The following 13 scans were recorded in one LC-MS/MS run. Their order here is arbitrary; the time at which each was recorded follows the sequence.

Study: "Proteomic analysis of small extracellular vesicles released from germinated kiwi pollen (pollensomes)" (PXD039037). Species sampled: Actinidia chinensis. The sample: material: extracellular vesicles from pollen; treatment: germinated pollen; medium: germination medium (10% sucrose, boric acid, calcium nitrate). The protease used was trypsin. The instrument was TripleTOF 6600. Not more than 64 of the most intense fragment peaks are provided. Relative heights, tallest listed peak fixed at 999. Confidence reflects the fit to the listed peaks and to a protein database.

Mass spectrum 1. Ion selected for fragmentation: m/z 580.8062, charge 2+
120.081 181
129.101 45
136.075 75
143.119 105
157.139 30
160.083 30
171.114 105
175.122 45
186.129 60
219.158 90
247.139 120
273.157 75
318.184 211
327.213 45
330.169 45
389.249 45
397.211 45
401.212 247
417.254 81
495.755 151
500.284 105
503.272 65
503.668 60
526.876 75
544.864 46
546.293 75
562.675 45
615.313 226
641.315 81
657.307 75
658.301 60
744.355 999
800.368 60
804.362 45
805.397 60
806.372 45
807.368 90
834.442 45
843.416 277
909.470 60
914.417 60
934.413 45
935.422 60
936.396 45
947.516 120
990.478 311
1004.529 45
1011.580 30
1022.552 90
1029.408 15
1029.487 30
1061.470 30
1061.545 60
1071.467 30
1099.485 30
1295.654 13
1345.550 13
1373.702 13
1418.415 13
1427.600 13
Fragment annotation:
* 175.122 = y1
* 401.212 = y3
* 500.284 = y4
* 615.313 = y5
* 744.355 = y6
* 843.416 = y7
* 990.478 = y8
* 495.755 = y8^2
* 1061.545 = y9
* 171.114 = b2
* 318.184 = b3
* 417.254 = b4
* 546.293 = b5
* 143.119 = a2
* 120.081 = Imm-F
Interpretation: VAFVEDVPER - 90%
Recorded at 27.3 min

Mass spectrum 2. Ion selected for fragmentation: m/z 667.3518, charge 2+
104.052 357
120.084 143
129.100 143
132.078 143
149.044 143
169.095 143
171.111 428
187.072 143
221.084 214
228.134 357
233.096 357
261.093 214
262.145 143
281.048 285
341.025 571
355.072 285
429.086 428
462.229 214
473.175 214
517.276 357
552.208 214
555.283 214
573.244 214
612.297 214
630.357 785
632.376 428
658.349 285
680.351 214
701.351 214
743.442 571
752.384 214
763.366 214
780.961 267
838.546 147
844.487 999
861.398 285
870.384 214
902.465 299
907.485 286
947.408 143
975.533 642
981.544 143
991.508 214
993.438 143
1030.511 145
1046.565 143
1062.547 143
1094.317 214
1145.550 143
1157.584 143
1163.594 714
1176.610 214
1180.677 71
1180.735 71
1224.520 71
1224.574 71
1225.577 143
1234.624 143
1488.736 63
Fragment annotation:
* 517.276 = y4
* 630.357 = y5
* 743.442 = y6
* 844.487 = y7
* 975.533 = y8
* 1163.594 = y10
* 1234.624 = y11
* 171.111 = b2
* 228.134 = b3
* 573.244 = b6-18
* 658.349 = precursor-18^2
* 104.052 = Imm-M
Interpretation: VAGMMTILDNIR - 99%
Recorded at 40.6 min

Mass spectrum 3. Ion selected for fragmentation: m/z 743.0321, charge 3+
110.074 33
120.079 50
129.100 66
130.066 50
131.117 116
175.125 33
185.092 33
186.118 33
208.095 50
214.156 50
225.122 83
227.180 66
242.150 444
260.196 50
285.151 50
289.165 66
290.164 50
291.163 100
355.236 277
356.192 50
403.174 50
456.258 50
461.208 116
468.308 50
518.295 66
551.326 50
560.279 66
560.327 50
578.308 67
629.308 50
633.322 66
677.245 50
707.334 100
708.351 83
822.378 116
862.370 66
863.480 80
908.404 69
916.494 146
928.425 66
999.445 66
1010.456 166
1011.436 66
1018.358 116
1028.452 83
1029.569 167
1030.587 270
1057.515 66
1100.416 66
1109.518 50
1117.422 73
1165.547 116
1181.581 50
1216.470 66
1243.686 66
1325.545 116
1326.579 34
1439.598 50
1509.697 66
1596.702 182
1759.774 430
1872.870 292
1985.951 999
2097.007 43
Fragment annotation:
* 291.163 = y3
* 1028.452 = y9
* 1165.547 = y10
* 1325.545 = y11
* 1509.697 = y13
* 1596.702 = y14
* 1759.774 = y15
* 1872.870 = y16
* 1985.951 = y17
* 1057.515 = y18^2
* 242.150 = b2
* 355.236 = b3
* 708.351 = b12^2
* 560.279 = y5-18
* 1010.456 = y9-18
* 1011.436 = y9-17
* 928.425 = y16-17^2
* 2097.007 = y18-17
* 225.122 = b2-17
* 214.156 = a2
* 518.295 = int(QILY)
Interpretation: IQILYSALC[+57.0215]HTDAYTWSGK - 99%
Recorded at 36.4 min

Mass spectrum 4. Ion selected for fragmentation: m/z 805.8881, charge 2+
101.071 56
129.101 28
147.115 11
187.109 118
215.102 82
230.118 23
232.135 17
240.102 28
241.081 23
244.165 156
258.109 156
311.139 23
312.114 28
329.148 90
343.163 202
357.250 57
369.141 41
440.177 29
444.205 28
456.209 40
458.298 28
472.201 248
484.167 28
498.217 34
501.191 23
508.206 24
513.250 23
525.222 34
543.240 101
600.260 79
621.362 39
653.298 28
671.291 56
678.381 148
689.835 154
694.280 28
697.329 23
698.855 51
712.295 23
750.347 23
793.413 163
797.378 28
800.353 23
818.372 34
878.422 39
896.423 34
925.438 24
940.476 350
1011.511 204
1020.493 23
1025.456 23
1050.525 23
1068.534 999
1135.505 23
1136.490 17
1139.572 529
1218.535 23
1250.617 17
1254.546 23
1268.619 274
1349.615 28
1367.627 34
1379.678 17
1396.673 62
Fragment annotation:
* 147.115 = y1
* 244.165 = y2
* 357.250 = y3
* 458.298 = y4
* 621.362 = y5
* 678.381 = y6
* 793.413 = y7
* 940.476 = y8
* 1011.511 = y9
* 1068.534 = y10
* 1139.572 = y11
* 1268.619 = y12
* 1396.673 = y13
* 215.102 = b2
* 343.163 = b3
* 472.201 = b4
* 543.240 = b5
* 600.260 = b6
* 671.291 = b7
* 818.372 = b8
* 1254.546 = b12
* 1367.627 = b13
* 129.101 = y1-18
* 1050.525 = y10-18
* 1250.617 = y12-18
* 689.835 = y13-18^2
* 525.222 = b5-18
* 653.298 = b7-18
* 800.353 = b8-18
* 1349.615 = b13-18
* 187.109 = a2
* 444.205 = a4
* 797.378 = precursor-17^2
* 258.109 = int(QE)
* 329.148 = int(QEA)
* 101.071 = Imm-Q
Interpretation: DVQEAGAFDGYTLPK - 99%
Recorded at 31.8 min

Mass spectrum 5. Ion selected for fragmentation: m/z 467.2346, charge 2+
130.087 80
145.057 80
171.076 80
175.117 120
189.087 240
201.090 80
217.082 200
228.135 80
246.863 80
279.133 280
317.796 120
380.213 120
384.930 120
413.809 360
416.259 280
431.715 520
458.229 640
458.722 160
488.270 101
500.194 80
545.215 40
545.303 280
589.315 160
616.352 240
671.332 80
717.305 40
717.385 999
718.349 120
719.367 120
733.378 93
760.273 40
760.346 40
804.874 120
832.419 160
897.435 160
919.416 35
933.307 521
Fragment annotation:
* 175.117 = y1
* 416.259 = y3
* 545.303 = y4
* 616.352 = y5
* 717.385 = y6
* 832.419 = y7
* 217.082 = b2
* 500.194 = b5-18
* 189.087 = a2
* 458.229 = precursor-18^2
* 458.722 = precursor-17^2
Interpretation: TDTAELQR - 99%
Recorded at 15.2 min

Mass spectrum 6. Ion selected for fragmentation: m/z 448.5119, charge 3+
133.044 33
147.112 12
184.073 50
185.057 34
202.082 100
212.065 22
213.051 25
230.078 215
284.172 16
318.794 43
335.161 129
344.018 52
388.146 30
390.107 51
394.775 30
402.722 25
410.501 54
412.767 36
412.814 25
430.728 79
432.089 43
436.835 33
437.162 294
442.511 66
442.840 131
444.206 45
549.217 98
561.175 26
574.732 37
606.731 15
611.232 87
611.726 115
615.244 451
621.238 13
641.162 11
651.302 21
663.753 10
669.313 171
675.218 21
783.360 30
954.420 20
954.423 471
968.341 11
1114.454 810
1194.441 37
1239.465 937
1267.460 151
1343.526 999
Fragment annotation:
* 147.112 = y1
* 284.172 = y2
* 444.206 = y3
* 669.313 = y5
* 335.161 = y5^2
* 783.360 = y6
* 954.420 = y8
* 1114.454 = y9
* 615.244 = y10^2
* 410.501 = y10^3
* 230.078 = b2
* 390.107 = b3
* 561.175 = b5
* 675.218 = b6
* 549.217 = y9-17^2
* 606.731 = y10-17^2
* 212.065 = b2-18
* 213.051 = b2-17
* 202.082 = a2
* 442.511 = precursor-18^3
* 442.840 = precursor-17^3
* 1343.526 = precursor
* 133.044 = Imm-C(cam)
Interpretation: NDC[+57.0215]GNNPQC[+57.0215]HK - 99%
Recorded at 7.7 min

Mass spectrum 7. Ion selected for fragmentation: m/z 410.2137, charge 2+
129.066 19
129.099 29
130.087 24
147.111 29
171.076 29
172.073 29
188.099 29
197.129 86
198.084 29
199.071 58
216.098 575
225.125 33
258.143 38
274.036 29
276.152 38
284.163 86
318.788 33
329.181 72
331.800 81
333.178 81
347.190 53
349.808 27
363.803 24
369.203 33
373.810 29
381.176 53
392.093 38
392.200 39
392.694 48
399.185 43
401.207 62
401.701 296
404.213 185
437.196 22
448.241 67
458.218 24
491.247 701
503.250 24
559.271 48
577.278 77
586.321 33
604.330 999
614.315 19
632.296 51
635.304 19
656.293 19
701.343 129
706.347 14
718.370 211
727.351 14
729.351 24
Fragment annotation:
* 147.111 = y1
* 276.152 = y2
* 333.178 = y3
* 404.213 = y4
* 491.247 = y5
* 604.330 = y6
* 718.370 = y7
* 216.098 = b2
* 329.181 = b3
* 130.087 = y1-17
* 258.143 = y2-18
* 586.321 = y6-18
* 701.343 = y7-17
* 198.084 = b2-18
* 199.071 = b2-17
* 399.185 = b4-17
* 656.293 = b7-17
* 188.099 = a2
* 401.207 = precursor-18^2
* 401.701 = precursor-17^2
* 129.066 = int(AG)
Interpretation: TNISAGEK - 99%
Recorded at 12.0 min

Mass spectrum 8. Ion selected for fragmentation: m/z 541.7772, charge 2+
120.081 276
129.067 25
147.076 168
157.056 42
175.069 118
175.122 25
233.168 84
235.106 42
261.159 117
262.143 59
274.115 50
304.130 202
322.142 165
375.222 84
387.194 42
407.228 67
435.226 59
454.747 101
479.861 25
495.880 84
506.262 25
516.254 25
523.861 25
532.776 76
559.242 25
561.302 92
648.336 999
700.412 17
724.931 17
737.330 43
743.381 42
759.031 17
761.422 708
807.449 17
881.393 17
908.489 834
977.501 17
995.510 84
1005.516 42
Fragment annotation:
* 262.143 = y2
* 375.222 = y3
* 561.302 = y4
* 648.336 = y5
* 761.422 = y6
* 908.489 = y7
* 454.747 = y7^2
* 995.510 = y8
* 175.069 = b2
* 322.142 = b3
* 435.226 = b4
* 977.501 = y8-18
* 304.130 = b3-18
* 147.076 = a2
* 407.228 = a4
* 532.776 = precursor-18^2
* 235.106 = int(SF)
* 261.159 = int(FI)
* 120.081 = Imm-F
Interpretation: SSFISWIDK - 99%
Recorded at 36.7 min

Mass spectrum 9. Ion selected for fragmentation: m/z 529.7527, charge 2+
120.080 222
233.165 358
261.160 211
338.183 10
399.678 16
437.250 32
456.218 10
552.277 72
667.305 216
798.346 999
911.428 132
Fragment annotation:
* 338.183 = y2
* 437.250 = y3
* 552.277 = y4
* 667.305 = y5
* 798.346 = y6
* 399.678 = y6^2
* 911.428 = y7
* 456.218 = y7^2
* 261.160 = b2
* 233.165 = a2
* 120.080 = Imm-F
Interpretation: FLMDDVYR - 99%
Recorded at 32.1 min

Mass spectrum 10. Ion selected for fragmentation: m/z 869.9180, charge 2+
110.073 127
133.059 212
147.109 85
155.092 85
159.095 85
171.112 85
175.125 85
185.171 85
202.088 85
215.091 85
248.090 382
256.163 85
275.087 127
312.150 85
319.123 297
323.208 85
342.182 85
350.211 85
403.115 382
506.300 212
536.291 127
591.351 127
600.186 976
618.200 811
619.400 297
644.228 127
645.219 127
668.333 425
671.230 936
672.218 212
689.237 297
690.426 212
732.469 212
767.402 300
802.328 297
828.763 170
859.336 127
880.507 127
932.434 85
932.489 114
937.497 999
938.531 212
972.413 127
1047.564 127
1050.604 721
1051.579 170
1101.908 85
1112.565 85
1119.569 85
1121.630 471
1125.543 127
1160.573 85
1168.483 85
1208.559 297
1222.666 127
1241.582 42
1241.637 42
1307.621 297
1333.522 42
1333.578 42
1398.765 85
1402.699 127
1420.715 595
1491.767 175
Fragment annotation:
* 133.059 = y1
* 248.090 = y2
* 319.123 = y3
* 668.333 = y6
* 767.402 = y7
* 937.497 = y9
* 1050.604 = y10
* 1121.630 = y11
* 1222.666 = y12
* 403.115 = b3
* 618.200 = b5
* 689.237 = b6
* 802.328 = b7
* 859.336 = b8
* 972.413 = b9
* 1208.559 = b11
* 1307.621 = b12
* 1420.715 = b13
* 1491.767 = b14
* 600.186 = b5-18
* 671.230 = b6-18
* 672.218 = b6-17
* 1402.699 = b13-18
* 171.112 = int(LG)
* 110.073 = Imm-H
Interpretation: [-17.0265]-QMC[+57.0215]NTALGIVHVLADN - 99%
Recorded at 43.4 min

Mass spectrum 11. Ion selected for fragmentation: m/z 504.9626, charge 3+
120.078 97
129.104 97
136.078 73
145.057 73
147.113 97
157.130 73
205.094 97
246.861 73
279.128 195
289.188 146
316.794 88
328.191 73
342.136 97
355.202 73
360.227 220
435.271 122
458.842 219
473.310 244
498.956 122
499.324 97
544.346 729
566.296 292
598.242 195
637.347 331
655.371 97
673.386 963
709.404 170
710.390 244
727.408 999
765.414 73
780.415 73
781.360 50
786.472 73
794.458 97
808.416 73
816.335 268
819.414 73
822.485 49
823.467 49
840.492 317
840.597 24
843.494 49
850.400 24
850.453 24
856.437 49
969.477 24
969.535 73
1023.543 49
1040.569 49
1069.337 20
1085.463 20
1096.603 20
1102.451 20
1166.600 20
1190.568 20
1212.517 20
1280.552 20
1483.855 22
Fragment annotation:
* 147.113 = y1
* 289.188 = y3
* 360.227 = y4
* 473.310 = y5
* 544.346 = y6
* 673.386 = y7
* 786.472 = y8
* 843.494 = y9
* 499.324 = b5
* 727.408 = b8
* 840.492 = b9
* 969.535 = b10
* 1040.569 = b11
* 129.104 = y1-18
* 655.371 = y7-18
* 328.191 = y7-18^2
* 709.404 = b8-18
* 710.390 = b8-17
* 355.202 = b8-18^2
* 822.485 = b9-18
* 823.467 = b9-17
* 1023.543 = b11-17
* 498.956 = precursor-18^3
Interpretation: KLLSGNGGIEALAAAK - 99%
Recorded at 28.8 min

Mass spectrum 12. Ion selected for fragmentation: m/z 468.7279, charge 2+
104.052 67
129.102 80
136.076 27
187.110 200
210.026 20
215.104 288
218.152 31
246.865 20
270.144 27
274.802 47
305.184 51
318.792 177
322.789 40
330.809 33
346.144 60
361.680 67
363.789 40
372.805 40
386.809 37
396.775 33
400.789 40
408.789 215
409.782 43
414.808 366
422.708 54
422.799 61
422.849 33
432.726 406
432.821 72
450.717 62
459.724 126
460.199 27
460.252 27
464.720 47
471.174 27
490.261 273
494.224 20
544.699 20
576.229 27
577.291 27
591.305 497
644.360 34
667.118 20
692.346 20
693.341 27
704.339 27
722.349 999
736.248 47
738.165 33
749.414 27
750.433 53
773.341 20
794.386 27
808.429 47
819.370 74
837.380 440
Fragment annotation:
* 218.152 = y2
* 305.184 = y3
* 490.261 = y5
* 591.305 = y6
* 722.349 = y7
* 361.680 = y7^2
* 837.380 = y8
* 215.104 = b2
* 346.144 = b3
* 129.102 = y1-18
* 704.339 = y7-18
* 819.370 = y8-18
* 187.110 = a2
* 459.724 = precursor-18^2
* 104.052 = Imm-M
Interpretation: VDMTGQSAK - 99%
Recorded at 13.8 min

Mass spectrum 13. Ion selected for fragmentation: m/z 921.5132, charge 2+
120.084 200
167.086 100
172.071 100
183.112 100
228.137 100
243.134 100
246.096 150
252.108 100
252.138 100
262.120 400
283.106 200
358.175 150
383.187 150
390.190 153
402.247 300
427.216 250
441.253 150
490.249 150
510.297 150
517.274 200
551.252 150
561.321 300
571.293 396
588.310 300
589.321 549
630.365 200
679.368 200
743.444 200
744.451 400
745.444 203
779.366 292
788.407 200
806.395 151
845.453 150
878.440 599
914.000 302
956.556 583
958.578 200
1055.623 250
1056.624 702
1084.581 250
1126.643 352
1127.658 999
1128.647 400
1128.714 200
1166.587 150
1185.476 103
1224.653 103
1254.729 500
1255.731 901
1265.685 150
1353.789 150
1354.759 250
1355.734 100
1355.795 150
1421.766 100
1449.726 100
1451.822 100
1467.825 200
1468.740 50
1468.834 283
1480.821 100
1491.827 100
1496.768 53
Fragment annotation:
* 402.247 = y3
* 517.274 = y4
* 630.365 = y5
* 743.444 = y6
* 956.556 = y8
* 1055.623 = y9
* 1254.729 = y11
* 1353.789 = y12
* 1467.825 = y13
* 262.120 = b2
* 588.310 = b5
* 358.175 = b3-17
* 571.293 = b5-17
* 1468.834 = y13 M+1
Interpretation: FNLNVQAVNVLLDNIR - 99%
Recorded at 44.1 min